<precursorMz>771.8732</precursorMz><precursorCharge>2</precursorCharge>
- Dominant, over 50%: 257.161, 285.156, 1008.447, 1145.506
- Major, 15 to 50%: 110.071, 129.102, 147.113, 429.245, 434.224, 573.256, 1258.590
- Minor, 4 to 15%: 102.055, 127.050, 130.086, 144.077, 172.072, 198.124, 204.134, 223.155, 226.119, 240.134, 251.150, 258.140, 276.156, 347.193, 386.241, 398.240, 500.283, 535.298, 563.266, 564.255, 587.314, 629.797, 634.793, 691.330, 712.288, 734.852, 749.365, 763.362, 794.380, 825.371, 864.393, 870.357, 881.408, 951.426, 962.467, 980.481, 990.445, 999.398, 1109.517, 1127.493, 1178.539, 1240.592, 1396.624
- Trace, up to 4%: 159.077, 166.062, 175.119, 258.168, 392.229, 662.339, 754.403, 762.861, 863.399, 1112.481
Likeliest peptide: [Carbamidomethyl]-NIIHGSDSVESAEK
Estimated confidence: very likely
Modifications: carbamidomethylation on the N-terminus
Theoretical neutral mass: 1541.7322 Da
Error: -0.2 ppm
Intensity explained: 78%
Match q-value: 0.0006
Protein's organism: Equus caballus
Order not fixed by the main ion series: none
Annotated peaks: imm. E (102.055), imm. H (110.071), y1-H2O (129.102), y1-NH3 (130.086), a1 (144.077), y1 (147.113), internal-SA (159.077), b1 (172.072), internal-IH-CO (223.155), internal-IH (251.150), a2 (257.161), y2 (276.156), b2 (285.156), y3 (347.193), b3 (398.240), y4 (434.224), b4 (535.298), y5 (563.266), y11-H2O^2 (564.255), y11^2 (573.256), y12^2 (629.797), y6 (662.339), y7 (749.365), precursor-H2O^2 (762.861), precursor-NH3^2 (763.362), b7 (794.380), b8-H2O (863.399), y8 (864.393), b8 (881.408), y9 (951.426), b9-H2O (962.467), b9 (980.481), y10-H2O (990.445), y10 (1008.447), b10 (1109.517), y11-H2O (1127.493), y11 (1145.506), b11-H2O (1178.539), y12 (1258.590), b13 (1396.624)

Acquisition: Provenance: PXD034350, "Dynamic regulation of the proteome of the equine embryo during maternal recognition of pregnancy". This sample is of Equus caballus origin. Experimental condition: material: embryo (conceptus). Digestion of the proteins employed trypsin. Fragmentation: HCD; instrument: Q Exactive HF.